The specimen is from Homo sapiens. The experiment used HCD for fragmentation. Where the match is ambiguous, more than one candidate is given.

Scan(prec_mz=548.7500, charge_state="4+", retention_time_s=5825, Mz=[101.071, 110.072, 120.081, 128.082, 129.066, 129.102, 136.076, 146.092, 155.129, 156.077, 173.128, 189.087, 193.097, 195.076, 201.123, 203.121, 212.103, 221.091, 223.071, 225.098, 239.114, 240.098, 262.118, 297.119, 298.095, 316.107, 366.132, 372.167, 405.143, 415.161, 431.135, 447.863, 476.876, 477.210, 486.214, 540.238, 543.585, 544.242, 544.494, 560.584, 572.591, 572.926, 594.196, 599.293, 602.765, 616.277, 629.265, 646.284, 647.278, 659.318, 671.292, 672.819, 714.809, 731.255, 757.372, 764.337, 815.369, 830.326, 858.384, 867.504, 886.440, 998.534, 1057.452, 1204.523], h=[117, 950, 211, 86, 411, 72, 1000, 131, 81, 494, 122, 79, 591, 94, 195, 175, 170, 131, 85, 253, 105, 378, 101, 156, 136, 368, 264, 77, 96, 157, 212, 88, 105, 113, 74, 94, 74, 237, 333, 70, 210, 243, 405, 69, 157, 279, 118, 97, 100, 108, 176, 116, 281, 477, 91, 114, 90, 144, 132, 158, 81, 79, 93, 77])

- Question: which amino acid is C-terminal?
  Histidine [H].

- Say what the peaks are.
  136.076 imm Y, 110.072 imm H, 193.097 internal-GY-CO, 156.077 y1, 731.255 y5, 594.196 y4, 240.098 b2-NH3, 316.107 y2, 544.494 precursor-NH3^4, 714.809 y11^2, 616.277 b11-H2O^2, 366.132 y5^2, 225.098 internal-SH, 572.926 y14^3+i, 544.242 precursor-H2O^4, 431.135 y3, 120.081 imm F, 572.591 y14^3, 201.123 internal-TV, 671.292 y10^2, 602.765 y9^2, 297.119 b3-NH3, 830.326 y6, 298.095 y2-H2O, 858.384 y14^2, 221.091 internal-GY, 173.128 internal-TV-CO, 101.071 a1, 672.819 b12-H2O^2, 764.337 y12^2, 477.210 b4, 239.114 b2-H2O, 476.876 y11^3, 262.118 internal-FN, 647.278 b6-H2O, 1057.452 y8, 447.863 y10^3, 189.087 internal-ST, 372.167 internal-SHF, 1204.523 y9, 543.585 y13^3, 486.214 b9-NH3^2

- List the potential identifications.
  QQGYSTVSHFNIVHYDC(cam)H
Chance of being right: 99%

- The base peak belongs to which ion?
  m/z 136.076 is labelled imm Y, which refers to the immonium ion of tyrosine.

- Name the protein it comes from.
  E3 ubiquitin-protein ligase UBR4 (UBR4, Q5T4S7), residues 4874 to 4891.